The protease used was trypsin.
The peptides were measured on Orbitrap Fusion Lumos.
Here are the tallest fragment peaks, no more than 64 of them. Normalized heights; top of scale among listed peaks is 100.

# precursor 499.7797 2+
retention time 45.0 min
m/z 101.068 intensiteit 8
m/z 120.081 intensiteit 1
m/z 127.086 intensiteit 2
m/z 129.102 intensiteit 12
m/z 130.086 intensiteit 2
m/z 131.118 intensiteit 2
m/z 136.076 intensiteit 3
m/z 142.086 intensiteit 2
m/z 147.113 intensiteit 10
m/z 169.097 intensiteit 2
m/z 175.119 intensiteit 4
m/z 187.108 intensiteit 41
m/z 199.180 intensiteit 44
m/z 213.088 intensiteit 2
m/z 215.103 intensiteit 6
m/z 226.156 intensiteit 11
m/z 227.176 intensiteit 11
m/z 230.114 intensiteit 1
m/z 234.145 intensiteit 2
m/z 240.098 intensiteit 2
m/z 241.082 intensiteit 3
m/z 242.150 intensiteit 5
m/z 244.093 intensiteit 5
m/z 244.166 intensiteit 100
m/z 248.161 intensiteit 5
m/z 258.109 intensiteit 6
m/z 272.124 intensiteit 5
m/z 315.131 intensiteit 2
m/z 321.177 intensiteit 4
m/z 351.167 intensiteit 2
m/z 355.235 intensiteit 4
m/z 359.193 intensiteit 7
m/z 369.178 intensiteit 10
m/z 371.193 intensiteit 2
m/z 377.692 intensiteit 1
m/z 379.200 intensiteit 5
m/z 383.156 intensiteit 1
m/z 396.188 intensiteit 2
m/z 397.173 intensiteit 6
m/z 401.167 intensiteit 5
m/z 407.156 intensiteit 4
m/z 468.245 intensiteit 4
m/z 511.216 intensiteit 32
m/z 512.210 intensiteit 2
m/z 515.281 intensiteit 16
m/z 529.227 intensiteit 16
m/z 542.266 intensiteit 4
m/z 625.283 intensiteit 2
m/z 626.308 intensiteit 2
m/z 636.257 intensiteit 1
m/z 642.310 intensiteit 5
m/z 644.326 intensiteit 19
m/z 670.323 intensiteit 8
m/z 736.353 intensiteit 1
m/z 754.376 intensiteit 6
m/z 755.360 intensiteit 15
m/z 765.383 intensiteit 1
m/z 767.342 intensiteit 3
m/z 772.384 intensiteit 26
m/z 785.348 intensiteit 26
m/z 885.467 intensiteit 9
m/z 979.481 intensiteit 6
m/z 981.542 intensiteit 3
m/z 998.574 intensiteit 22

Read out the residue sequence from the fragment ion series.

The precursor at m/z 499.7797 with charge 2+ has a neutral mass of 997.545 Da.

The y ions, taken from the C-terminus, build up from water plus a proton (19.018):
y1 147.113: +128.095 = K
y2 244.166: +97.053 = P
y3 359.193: +115.027 = D
y 515.281: +156.088 = a gap that could be R, or G + V
y 644.326: +129.045 = E
y 772.384: +128.058 = Q
y 885.467: +113.083 = L/I
The last y ion falls 113.09 short of MH+, which corresponds to L/I

Start at 1.007 (a proton) and follow the b series from the N-terminus:
b2 227.176: +226.169 = perhaps L/I + L/I
b3 355.235: +128.059 = Q

Combined: LLQE[gap 156.088]DPK. These steps give only the mass of each gap. Mass does not tell L from I, so L stands for either.

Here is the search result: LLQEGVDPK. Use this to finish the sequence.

GV weighs 156.090, for the gap of 156.088.
Whole peptide: calculated 997.544 Da, measured 997.545.

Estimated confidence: 99%
Peak annotations:
- y1-H2O, 129.102
- y1-NH3, 130.086
- y1, 147.113
- internal-VD-CO, 187.108
- a2, 199.180
- internal-DP, 213.088
- internal-VD, 215.103
- y2-H2O, 226.156
- b2, 227.176
- internal-QE-CO, 230.114
- internal-QE-H2O, 240.098
- internal-LQ, 242.150
- y2, 244.166
- internal-QE, 258.109
- internal-GVD, 272.124
- internal-QEG, 315.131
- b3, 355.235
- y3, 359.193
- internal-GVDP, 369.178
- internal-LQE, 371.193
- y7-H2O^2+, 377.692
- internal-EGVD, 401.167
- y5, 515.281
- y6, 644.326
- y7-H2O, 754.376
- y7-NH3, 755.360
- y7, 772.384
- y8, 885.467